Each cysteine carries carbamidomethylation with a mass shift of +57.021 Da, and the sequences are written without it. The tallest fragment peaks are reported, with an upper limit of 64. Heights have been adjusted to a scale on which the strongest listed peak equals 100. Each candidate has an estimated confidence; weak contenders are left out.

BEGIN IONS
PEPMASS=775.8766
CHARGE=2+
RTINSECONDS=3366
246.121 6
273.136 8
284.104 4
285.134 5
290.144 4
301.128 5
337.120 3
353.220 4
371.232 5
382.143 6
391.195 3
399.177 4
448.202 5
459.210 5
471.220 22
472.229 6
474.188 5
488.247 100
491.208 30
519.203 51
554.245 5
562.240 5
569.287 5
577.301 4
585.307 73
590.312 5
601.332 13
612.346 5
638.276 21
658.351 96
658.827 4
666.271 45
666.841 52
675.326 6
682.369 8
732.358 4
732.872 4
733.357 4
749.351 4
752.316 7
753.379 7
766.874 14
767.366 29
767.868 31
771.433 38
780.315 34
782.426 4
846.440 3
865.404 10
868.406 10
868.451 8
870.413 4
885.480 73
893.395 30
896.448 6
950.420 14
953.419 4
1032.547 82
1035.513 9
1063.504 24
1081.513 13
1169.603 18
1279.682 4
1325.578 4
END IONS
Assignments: y2 +DR at 290.144; y3 +T at 391.195; y4 +P at 488.247; y5 +I at 601.332; y6 +G at 658.351; y7 +I at 771.433; y8 +N at 885.480; y9 +F at 1032.547; y10 +H at 1169.603; y10^2 at 585.307; y11^2 +Y at 666.841; y12^2 +M at 732.358; b3 +SMY at 382.143; b4 +H at 519.203; b5 +F at 666.271; b6 +N at 780.315; b7 +I at 893.395; b8 +G at 950.420; b9 +I at 1063.504; y4-17 at 471.220; y8-17 at 868.451; a4 at 491.208; a5 at 638.276; a6 at 752.316; a7 at 865.404; a9 at 1035.513; precursor-18^2 at 766.874; precursor-17^2 at 767.366; YH-28 internal at 273.136; HF internal at 285.134; YH internal at 301.128; HFN internal at 399.177; YHF internal at 448.202; YHFN internal at 562.240; precursor-17^2+i at 767.868
Possible identities:
* SMYHFNIGIPTDR (50%)
* SMYHFNIGLPTDR (50%)
I/L variants: identical fragment masses.
Measured neutral mass: 1549.739 Da

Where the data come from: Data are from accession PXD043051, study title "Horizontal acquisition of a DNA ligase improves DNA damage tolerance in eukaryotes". Biological source: Adineta vaga. The sample: material: whole animal soluble protein extract. Digestion of the proteins employed trypsin. The experiment used timsTOF Pro as its mass spectrometer.